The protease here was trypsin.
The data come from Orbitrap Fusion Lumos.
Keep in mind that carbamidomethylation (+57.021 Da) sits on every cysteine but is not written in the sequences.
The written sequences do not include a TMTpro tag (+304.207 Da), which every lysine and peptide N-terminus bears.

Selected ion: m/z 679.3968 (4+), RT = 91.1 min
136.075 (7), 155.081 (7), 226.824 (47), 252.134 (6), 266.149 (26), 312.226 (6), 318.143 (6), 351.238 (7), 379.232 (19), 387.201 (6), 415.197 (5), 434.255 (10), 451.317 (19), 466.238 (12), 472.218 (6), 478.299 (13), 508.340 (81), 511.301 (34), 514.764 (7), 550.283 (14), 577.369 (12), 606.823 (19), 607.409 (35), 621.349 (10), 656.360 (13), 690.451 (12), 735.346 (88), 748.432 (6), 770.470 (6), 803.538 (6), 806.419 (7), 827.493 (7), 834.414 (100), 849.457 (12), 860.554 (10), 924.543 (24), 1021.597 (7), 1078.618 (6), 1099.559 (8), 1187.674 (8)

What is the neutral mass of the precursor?
First m/z − 1.00728, then × 4: 2713.558 Da.

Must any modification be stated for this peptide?
No, none to report.

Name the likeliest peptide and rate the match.
EADDVPPAIVVLIGPPGYVGK - 99%

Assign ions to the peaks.
Imm-Y at 136.075, internal GP at 155.081, internal GPP at 252.134, internal PPA at 266.149, internal IVV at 312.226, internal PGY at 318.143, internal PPAI at 379.232, internal PPGY at 415.197, b1 at 434.255, y1 at 451.317, internal PPAIV at 478.299, y2 at 508.340, y7++ at 511.301, internal PPAIVV at 577.369, y3 at 607.409, b4 at 735.346, y4 at 770.470, a5 at 806.419, y5 at 827.493, b5 at 834.414, y6 at 924.543, y7 at 1021.597, y8 at 1078.618, b8 at 1099.559

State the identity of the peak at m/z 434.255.
m/z 434.255 is b1: the first residue (E), charge 1+.

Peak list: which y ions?
y1, y2, y3, y4, y5, y6, y7 and y8.